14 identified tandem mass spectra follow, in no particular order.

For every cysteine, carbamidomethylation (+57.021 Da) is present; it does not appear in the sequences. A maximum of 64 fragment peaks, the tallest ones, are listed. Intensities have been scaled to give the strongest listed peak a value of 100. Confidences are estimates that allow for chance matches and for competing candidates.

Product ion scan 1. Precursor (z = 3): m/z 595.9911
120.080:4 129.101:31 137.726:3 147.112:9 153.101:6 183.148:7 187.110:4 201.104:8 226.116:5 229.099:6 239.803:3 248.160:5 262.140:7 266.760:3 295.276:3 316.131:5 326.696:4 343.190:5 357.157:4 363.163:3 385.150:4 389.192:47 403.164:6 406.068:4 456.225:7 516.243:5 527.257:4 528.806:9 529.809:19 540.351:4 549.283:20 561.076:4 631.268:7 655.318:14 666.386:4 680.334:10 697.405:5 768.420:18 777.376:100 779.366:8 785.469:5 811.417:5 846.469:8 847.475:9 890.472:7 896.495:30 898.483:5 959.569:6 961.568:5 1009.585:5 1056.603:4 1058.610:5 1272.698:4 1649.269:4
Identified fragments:
147.112	y1
262.140	y2
549.283	y5
680.334	y6
777.376	y7
389.192	y7^2+
890.472	y8
697.405	b6
896.495	b8
1009.585	b9
129.101	y1-H2O
811.417	b15-H2O^2+
201.104	int PM-CO
226.116	int PQ
229.099	int PM
316.131	int PMS
357.157	int PQM
403.164	int PMSS
456.225	int PQMV
516.243	int PMSSI
631.268	int PMSSID
655.318	int PQMVAQ
Peptide matches:
#1 IKPQMVAQIPMSSIDK (90%)
Modified residues: none; Monoisotopic mass: 1784.9529 Da; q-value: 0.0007; Precursor neutral mass: 1784.951 Da

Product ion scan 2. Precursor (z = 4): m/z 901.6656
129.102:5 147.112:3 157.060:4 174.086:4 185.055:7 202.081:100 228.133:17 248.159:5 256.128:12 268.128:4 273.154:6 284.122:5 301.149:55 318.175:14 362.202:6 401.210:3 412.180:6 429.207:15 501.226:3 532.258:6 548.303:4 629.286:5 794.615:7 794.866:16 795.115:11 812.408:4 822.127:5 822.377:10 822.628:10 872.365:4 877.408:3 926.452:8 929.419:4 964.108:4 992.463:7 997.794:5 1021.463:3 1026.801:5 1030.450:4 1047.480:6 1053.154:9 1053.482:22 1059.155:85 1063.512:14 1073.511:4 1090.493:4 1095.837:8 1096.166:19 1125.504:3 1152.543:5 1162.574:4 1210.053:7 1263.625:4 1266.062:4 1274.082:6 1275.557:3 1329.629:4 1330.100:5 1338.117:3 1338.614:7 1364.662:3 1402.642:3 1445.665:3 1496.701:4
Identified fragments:
147.112	y1
248.159	y2
362.202	y3
548.303	y5
812.408	y7
926.452	y8
1063.512	y9
532.258	y9^2+
1162.574	y10
1263.625	y11
1364.662	y12
877.408	y15^2+
1073.511	y18^2+
1152.543	y20^2+
1210.053	y21^2+
1274.082	y22^2+
1338.117	y23^2+
1445.665	y25^2+
964.108	y25^3+
997.794	y26^3+
1026.801	y27^3+
1059.155	y28^3+
202.081	b2
301.149	b3
429.207	b4
929.419	b9
129.102	y1-H2O
185.055	b2-NH3
284.122	b3-NH3
412.180	b4-NH3
174.086	a2
273.154	a3
401.210	a4
228.133	int VQ
501.226	int PSTSQ
629.286	int PSTSQQ
1338.614	y23^2+ 13C
Peptide matches:
#1 SNVQPSTSQQQDSAYTKEEMTTVHNTYSVNTK (99%)
Modified residues: none; Monoisotopic mass: 3602.6431 Da; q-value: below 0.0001; Precursor neutral mass: 3602.633 Da

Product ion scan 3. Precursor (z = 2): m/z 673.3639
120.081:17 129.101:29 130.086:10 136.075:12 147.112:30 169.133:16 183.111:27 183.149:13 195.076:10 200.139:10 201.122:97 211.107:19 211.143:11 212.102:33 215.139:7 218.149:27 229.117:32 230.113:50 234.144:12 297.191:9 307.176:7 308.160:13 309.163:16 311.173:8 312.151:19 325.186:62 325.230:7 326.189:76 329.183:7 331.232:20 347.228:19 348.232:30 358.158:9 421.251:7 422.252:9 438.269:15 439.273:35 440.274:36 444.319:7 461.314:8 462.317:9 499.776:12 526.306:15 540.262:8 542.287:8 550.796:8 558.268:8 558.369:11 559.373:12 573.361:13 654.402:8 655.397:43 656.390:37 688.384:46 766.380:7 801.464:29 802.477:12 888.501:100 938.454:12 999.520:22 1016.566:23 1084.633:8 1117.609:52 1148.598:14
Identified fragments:
147.112	y1
218.149	y2
331.232	y3
444.319	y4
573.361	y5
688.384	y6
801.464	y7
888.501	y8
1016.566	y9
1117.609	y10
229.117	b2
129.101	y1-H2O
130.086	y1-NH3
200.139	y2-H2O
499.776	y9-H2O^2+
550.796	y10-NH3^2+
211.107	b2-H2O
312.151	b3-H2O
201.122	a2
212.102	int TQ-H2O
230.113	int TQ
329.183	int VTQ
358.158	int IDE
Peptide matches:
#1 EVTQSIDELLAK (99%)
Modified residues: none; Monoisotopic mass: 1344.7137 Da; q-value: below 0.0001; Precursor neutral mass: 1344.713 Da

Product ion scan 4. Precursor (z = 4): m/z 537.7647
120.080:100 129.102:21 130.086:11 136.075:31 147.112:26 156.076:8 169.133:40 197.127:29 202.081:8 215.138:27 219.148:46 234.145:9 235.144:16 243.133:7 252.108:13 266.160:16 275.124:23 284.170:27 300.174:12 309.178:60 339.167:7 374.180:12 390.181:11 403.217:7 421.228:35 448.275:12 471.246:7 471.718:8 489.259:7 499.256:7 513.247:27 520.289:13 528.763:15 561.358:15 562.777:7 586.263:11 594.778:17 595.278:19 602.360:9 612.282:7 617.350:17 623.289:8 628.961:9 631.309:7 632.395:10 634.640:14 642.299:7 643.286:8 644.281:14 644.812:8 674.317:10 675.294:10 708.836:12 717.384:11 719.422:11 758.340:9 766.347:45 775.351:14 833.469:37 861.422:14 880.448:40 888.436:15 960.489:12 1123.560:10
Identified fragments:
147.112	y1
284.170	y2
421.228	y3
520.289	y4
617.350	y5
309.178	y5^2+
861.422	y7
960.489	y8
1123.560	y9
634.640	y15^3+
612.282	b5
775.351	b6
888.436	b7
513.247	b8^2+
594.778	b9^2+
708.836	b11^2+
766.347	b12^2+
129.102	y1-H2O
130.086	y1-NH3
266.160	y2-H2O
403.217	y3-H2O
586.263	b9-NH3^2+
219.148	a2
169.133	int PV-CO
197.127	int PV
252.108	int NH
275.124	int HH
471.246	int PVHH
120.080	imm F
136.075	imm Y
595.278	b9^2+ 13C
Peptide matches:
#1 FVNHNYLHYVEDPVHHK (99%)
Modified residues: none; Monoisotopic mass: 2147.0337 Da; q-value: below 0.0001; Precursor neutral mass: 2147.030 Da

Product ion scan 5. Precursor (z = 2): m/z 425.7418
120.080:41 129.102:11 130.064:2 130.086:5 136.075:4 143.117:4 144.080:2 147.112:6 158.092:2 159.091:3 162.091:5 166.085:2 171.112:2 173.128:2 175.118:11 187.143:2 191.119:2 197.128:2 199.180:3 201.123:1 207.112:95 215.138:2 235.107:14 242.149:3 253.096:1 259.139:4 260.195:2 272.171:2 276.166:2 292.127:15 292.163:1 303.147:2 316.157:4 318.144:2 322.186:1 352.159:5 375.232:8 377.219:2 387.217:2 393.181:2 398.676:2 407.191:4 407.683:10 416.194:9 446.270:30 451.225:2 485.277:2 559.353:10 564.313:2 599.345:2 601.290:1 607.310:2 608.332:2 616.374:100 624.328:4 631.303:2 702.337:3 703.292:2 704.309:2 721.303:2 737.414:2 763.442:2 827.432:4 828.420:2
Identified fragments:
175.118	y1
276.166	y2
375.232	y3
446.270	y4
559.353	y5
616.374	y6
763.442	y7
235.107	b2
292.127	b3
158.092	y1-NH3
259.139	y2-NH3
599.345	y6-NH3
207.112	a2
143.117	int GL-CO
171.112	int GL
173.128	int VT-CO
201.123	int VT
242.149	int GLA
120.080	imm F
Peptide matches:
#1 SFGLAVTR (99%)
Modified residues: none; Monoisotopic mass: 849.4709 Da; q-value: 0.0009; Precursor neutral mass: 849.469 Da

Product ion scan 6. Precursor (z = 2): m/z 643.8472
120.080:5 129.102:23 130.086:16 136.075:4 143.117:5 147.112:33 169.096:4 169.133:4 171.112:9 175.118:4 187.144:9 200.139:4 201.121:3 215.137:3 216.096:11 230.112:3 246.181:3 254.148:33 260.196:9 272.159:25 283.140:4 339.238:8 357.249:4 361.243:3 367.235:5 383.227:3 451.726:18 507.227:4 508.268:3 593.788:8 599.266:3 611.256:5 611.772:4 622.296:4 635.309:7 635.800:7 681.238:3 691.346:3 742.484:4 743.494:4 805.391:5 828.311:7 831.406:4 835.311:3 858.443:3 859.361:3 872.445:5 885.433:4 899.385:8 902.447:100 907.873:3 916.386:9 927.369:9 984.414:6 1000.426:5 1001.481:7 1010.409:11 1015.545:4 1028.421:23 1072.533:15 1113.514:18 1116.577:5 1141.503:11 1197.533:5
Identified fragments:
175.118	y1
507.227	y4
691.346	y6
805.391	y7
902.447	y8
451.726	y8^2+
508.268	y9^2+
1116.577	y10
171.112	b2
272.159	b3
254.148	b3-H2O
367.235	b4-H2O
143.117	a2
283.140	int PNA
383.227	int ATIP
Peptide matches:
#1 VATIPNAICTAR (99%)
Modified residues: only the fixed ones; Monoisotopic mass: 1285.6813 Da; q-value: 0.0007; Precursor neutral mass: 1285.680 Da

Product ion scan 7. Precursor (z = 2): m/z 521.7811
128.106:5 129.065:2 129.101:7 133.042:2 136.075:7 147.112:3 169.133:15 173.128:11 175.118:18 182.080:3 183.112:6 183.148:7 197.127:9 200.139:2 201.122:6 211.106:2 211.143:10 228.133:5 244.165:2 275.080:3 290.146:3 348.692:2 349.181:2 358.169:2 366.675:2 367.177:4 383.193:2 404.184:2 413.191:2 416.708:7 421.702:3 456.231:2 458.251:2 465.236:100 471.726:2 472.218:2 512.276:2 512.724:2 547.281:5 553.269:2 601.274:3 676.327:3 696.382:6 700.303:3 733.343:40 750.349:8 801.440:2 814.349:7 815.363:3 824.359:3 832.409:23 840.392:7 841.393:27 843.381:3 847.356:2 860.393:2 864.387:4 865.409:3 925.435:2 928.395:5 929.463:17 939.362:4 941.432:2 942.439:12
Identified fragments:
175.118	y1
290.146	y2
547.281	y4
676.327	y5
733.343	y6
367.177	y6^2+
832.409	y7
416.708	y7^2+
929.463	y8
465.236	y8^2+
211.143	b2
358.169	y6-H2O^2+
456.231	y8-H2O^2+
183.148	a2
169.133	int PV-CO
197.127	int PV
383.193	int PVGE
Peptide matches:
#1 IPVGEEKDR (99%)
Modified residues: none; Monoisotopic mass: 1041.5455 Da; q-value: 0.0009; Precursor neutral mass: 1041.548 Da

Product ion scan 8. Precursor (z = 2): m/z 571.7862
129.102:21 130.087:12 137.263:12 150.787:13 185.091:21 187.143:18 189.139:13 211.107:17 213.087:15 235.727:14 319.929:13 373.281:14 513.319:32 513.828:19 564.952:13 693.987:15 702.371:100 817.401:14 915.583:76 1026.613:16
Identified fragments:
702.371	y5
817.401	y6
213.087	b2
185.091	a2
Peptide matches:
#1 DPIDPMIWR (90%)
Modified residues: none; Monoisotopic mass: 1141.5590 Da; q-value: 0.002; Precursor neutral mass: 1141.558 Da

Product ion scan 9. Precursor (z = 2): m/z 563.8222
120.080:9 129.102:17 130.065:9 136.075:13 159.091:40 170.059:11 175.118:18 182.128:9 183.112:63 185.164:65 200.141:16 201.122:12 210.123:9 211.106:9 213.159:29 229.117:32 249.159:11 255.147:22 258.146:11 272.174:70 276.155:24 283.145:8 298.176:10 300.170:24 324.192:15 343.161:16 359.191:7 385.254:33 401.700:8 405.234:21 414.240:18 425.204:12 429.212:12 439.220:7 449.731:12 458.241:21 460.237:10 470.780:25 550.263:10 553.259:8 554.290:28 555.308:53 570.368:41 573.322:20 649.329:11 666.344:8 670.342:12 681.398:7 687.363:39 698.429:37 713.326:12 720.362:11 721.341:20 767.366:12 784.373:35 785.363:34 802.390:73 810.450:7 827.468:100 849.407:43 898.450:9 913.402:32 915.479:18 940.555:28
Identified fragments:
175.118	y1
385.254	y3
570.368	y5
698.429	y6
827.468	y7
414.240	y7^2+
940.555	y8
470.780	y8^2+
300.170	b2
429.212	b3
681.398	y6-NH3
810.450	y7-NH3
405.234	y7-H2O^2+
272.174	a2
555.308	prec-NH3^2+
159.091	imm W
Peptide matches:
#1 WLEQGKPLR (99%)
Modified residues: none; Monoisotopic mass: 1125.6295 Da; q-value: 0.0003; Precursor neutral mass: 1125.630 Da

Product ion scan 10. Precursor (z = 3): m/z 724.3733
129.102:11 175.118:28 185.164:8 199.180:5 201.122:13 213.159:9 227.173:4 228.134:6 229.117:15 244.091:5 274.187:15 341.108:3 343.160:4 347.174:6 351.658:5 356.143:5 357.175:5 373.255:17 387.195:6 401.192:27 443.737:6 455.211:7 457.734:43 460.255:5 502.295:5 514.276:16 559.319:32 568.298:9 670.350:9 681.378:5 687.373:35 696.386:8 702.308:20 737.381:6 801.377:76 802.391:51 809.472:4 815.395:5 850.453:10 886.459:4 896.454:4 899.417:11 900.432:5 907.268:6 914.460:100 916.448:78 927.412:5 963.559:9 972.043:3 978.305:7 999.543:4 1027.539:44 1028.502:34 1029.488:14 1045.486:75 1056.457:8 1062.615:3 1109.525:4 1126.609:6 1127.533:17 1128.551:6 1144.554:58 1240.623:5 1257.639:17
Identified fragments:
175.118	y1
274.187	y2
373.255	y3
502.295	y4
559.319	y5
687.373	y6
802.391	y7
916.448	y8
1045.486	y9
1144.554	y10
1257.639	y11
347.174	b3
702.308	b6
351.658	b6^2+
801.377	b7
401.192	b7^2+
914.460	b8
457.734	b8^2+
1027.539	b9
514.276	b9^2+
1126.609	b10
670.350	y6-NH3
899.417	y8-NH3
1127.533	y10-NH3
1240.623	y11-NH3
737.381	b7-CH4SO
896.454	b8-H2O
1062.615	b10-CH4SO
886.459	a8
999.543	a9
185.164	int VL-CO
199.180	int LI-CO
201.122	int EV-CO
213.159	int VL
227.173	int LI
229.117	int EV
244.091	int EN
343.160	int VEN
356.143	int PEE
455.211	int PEEV
568.298	int PEEVL
681.378	int PEEVLI
Peptide matches:
#1 M[Oxidation]AKPEEVLIVENDQGEVVR (99%)
Modified residues: oxidation on M1; Monoisotopic mass: 2170.0940 Da; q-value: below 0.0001; Precursor neutral mass: 2170.098 Da

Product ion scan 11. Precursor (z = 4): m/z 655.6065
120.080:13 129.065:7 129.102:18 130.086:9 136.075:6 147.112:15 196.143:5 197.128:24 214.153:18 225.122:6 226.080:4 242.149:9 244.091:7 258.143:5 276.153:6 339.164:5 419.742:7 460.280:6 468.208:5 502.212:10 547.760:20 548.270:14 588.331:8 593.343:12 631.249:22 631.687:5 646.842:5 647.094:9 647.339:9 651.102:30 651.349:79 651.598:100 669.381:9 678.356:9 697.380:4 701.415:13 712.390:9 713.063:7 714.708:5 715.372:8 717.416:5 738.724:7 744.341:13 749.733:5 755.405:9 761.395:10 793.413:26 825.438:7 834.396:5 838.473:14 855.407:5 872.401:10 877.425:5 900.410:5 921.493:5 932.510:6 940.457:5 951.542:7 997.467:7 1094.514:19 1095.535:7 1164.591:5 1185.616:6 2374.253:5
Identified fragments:
147.112	y1
276.153	y2
460.280	y4
588.331	y5
701.415	y6
838.473	y7
419.742	y7^2+
951.542	y8
697.380	y12^2+
593.343	y15^3+
631.687	y16^3+
669.381	y17^3+
712.390	y18^3+
755.405	y19^3+
793.413	y20^3+
242.149	b2
129.102	y1-H2O
130.086	y1-NH3
258.143	y2-H2O
225.122	b2-NH3
339.164	b3-NH3
468.208	b4-NH3
214.153	a2
651.102	prec-H2O^4+
651.349	prec-NH3^4+
226.080	int NE-H2O
244.091	int NE
651.598	prec-NH3^4+ 13C
Peptide matches:
#1 QINEELDKQKEEAILHIQALEK (99%)
Modified residues: none; Monoisotopic mass: 2618.3915 Da; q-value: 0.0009; Precursor neutral mass: 2618.397 Da

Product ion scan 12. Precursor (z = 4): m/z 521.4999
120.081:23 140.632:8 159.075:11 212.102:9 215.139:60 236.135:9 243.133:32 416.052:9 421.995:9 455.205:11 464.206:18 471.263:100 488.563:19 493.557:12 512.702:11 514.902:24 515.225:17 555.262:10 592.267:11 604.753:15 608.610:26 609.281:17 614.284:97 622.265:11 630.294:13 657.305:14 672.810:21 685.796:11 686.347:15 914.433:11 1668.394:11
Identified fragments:
471.263	y4
236.135	y4^2+
686.347	y6
914.433	y8
614.284	y16^3+
657.305	y17^3+
243.133	b2
215.139	a2
Peptide matches:
#1 IEPARDDDKENNSQPQAR (90%)
Modified residues: none; Monoisotopic mass: 2081.9726 Da; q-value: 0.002; Precursor neutral mass: 2081.970 Da

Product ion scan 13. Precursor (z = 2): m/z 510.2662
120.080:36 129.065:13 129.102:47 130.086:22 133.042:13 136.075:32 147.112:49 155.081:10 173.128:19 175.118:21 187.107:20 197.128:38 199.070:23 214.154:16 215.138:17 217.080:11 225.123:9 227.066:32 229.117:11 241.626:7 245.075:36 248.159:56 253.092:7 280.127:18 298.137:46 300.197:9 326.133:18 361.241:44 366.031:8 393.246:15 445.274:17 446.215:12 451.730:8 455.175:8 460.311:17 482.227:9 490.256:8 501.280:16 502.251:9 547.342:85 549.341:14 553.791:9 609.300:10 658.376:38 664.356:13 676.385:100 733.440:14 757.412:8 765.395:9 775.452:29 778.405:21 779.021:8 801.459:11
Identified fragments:
147.112	y1
248.159	y2
361.241	y3
460.311	y4
547.342	y5
676.385	y6
775.452	y7
245.075	b2
129.102	y1-H2O
130.086	y1-NH3
658.376	y6-H2O
227.066	b2-H2O
326.133	b3-H2O
455.175	b4-H2O
217.080	a2
187.107	int SV
197.128	int LT-H2O
215.138	int LT
229.117	int VE
Peptide matches:
#1 EDVESVLTK (99%)
Modified residues: none; Monoisotopic mass: 1018.5183 Da; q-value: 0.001; Precursor neutral mass: 1018.518 Da

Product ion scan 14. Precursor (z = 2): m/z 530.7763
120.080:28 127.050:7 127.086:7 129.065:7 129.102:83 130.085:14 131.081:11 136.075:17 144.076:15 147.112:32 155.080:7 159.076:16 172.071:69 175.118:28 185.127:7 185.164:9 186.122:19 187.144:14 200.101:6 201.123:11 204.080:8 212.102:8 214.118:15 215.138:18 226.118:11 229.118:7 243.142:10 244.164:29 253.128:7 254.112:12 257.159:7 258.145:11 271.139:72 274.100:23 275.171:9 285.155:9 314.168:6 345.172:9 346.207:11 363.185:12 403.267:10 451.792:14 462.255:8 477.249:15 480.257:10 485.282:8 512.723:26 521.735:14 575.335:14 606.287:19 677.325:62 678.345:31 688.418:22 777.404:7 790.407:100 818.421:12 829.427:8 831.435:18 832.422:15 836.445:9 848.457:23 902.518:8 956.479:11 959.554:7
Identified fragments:
147.112	y1
275.171	y2
346.207	y3
477.249	y4
606.287	y5
677.325	y6
790.407	y7
172.071	b2
271.139	b3
129.102	y1-H2O
130.085	y1-NH3
257.159	y2-H2O
258.145	y2-NH3
253.128	b3-H2O
254.112	b3-NH3
144.076	a2
243.142	a3
314.168	int LAE
Peptide matches:
#1 NGVLAEMAQK (99%)
Modified residues: none; Monoisotopic mass: 1059.5383 Da; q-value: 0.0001; Precursor neutral mass: 1059.538 Da

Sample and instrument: The sample originates from Caenorhabditis elegans. Conditions of this sample: material: embryos; treatment: heat stress (26 °C); extract: GFP-Trap immunoprecipitation. Digestion was done with trypsin. Fragmentation was carried out by HCD, with Orbitrap Exploris 480 as the instrument.